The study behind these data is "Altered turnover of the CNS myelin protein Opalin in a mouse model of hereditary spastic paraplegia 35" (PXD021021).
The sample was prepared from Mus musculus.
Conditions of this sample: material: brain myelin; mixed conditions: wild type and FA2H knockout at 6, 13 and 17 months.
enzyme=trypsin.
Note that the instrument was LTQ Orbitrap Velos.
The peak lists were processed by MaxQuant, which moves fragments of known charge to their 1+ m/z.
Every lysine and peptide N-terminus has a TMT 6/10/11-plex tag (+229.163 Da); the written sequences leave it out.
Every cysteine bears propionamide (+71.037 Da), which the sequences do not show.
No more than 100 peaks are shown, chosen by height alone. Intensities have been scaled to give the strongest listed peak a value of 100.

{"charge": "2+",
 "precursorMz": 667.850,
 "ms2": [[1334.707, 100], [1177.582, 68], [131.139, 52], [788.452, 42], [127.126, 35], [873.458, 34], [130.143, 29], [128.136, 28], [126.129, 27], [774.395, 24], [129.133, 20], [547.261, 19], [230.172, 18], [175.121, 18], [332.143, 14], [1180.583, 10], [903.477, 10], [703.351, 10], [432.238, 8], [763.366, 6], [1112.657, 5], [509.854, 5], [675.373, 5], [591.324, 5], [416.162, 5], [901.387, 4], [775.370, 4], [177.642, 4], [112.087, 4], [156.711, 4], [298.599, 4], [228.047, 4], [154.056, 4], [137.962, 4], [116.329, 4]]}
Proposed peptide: SDDGVAVICR
Match confidence: 0.99
Modified residues: only the fixed ones; Theoretical neutral mass: 1333.6863 Da; Bond coverage: 6 of 9; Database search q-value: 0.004; Measured neutral mass: 1333.685 Da
Fragment ions: 112.087 = imm. R-NH3; 126.129 = tag reporter; 127.126 = tag reporter; 128.136 = tag reporter; 129.133 = tag reporter; 130.143 = tag reporter; 131.139 = tag reporter; 175.121 = y1; 230.172 = whole tag; 332.143 = y2-NH3; 432.238 = b2; 547.261 = b3; 703.351 = b5; 774.395 = b6; 788.452 = y7; 873.458 = b7; 903.477 = y8; 1334.707 = precursor